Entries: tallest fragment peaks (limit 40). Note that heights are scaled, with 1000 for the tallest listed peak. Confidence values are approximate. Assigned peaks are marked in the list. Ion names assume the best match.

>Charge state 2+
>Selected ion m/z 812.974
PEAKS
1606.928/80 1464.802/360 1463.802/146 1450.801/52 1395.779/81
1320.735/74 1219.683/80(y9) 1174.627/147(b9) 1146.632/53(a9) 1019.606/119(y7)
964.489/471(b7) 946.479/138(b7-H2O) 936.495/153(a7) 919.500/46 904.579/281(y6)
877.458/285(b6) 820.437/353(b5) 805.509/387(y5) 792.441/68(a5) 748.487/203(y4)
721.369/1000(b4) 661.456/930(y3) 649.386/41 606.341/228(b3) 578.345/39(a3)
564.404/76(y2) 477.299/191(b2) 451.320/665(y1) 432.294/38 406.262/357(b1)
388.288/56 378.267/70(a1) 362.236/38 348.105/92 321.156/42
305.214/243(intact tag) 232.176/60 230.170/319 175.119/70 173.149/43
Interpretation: [+304.2071]-TAEDVGSPLK[+304.2071]
Certainty: very high, 99%
Mods: a TMTpro tag on the N-terminus and a TMTpro tag on K10
Chemical formula: C59[13C]14H123N13[15N]4O23
Matched intensity: 80%
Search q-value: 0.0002
Source protein: Integrin alpha-3 (Itga3, Q62470)
Position in protein: 789-798
Organism: Mus musculus
Observed mass: 1623.933 Da

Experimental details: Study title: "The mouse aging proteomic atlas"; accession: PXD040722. The sample comes from Mus musculus. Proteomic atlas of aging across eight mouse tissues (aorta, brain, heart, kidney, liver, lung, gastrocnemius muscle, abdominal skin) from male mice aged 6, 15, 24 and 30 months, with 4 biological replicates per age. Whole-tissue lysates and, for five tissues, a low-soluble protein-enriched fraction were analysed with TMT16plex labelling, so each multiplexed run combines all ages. Experimental condition: strain: C57BL/6J; genotype: wild type; mixed in run: ages 6, 15, 24 and 30 months. Protease for the digest: trypsin. These spectra were measured on Orbitrap Fusion Lumos.